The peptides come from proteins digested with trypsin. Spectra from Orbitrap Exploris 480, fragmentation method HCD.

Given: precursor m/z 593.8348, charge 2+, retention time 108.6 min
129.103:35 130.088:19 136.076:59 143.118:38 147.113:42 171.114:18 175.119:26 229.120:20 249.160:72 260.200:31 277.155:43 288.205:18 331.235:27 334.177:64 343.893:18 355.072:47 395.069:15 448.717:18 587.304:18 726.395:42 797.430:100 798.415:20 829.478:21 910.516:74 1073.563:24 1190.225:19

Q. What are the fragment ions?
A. 175.119 = y1 +R, 288.205 = y2 +L, 726.395 = y5 +YQF, 797.430 = y6 +A, 910.516 = y7 +I, 277.155 = b2 +LY, 249.160 = a2, 136.076 = imm Y

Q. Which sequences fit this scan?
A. LYIAYQFLR, probability 0.99

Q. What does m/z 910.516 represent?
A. mz=910.516; ion=y7; description=the last 7 residues (IAYQFLR), charge 1+

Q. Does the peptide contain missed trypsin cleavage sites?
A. There are none.